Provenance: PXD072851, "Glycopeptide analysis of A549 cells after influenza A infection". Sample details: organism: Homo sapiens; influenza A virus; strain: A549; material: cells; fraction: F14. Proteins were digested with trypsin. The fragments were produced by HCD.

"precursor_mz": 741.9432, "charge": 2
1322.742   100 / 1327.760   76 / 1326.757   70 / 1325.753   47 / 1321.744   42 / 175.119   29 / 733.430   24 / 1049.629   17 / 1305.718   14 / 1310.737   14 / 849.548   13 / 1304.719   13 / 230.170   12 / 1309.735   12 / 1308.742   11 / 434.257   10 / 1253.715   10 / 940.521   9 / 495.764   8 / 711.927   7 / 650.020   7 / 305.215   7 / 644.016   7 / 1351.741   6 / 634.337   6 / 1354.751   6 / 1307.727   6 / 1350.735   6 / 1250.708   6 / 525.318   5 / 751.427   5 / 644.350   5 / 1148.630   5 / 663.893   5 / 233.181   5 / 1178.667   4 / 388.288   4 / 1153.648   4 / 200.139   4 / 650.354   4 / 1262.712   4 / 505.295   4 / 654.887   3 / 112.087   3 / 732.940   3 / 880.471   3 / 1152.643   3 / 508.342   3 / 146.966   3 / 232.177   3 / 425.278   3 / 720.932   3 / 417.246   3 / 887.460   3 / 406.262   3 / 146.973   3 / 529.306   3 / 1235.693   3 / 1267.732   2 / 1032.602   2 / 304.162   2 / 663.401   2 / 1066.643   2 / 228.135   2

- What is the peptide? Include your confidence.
  * (tmtpro)-EAEK(tmtpro)LER 99%

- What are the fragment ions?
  [(112.087, "imm. R-NH3"), (175.119, "y1"), (304.162, "y2"), (305.215, "tag ion"), (406.262, "a1"), (417.246, "y3"), (425.278, "y4²⁺"), (434.257, "b1"), (505.295, "b2"), (525.318, "y6²⁺"), (634.337, "b3"), (654.887, "b6²⁺"), (732.940, "precursor-H2O²⁺"), (733.430, "precursor-NH3²⁺"), (849.548, "y4"), (1032.602, "y6-NH3"), (1049.629, "y6"), (1066.643, "b4")]

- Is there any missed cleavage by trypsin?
  The sequence shows 1: after K4.

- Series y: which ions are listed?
  y1, y2, y3, y4 and y6.

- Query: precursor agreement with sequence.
  The mass error is +1.3 ppm, as the calculated m/z is 741.9422.

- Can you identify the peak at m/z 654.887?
  m/z 654.887 is assigned as b6²⁺, that is, the first 6 residues (EAEKLE), charge 2+.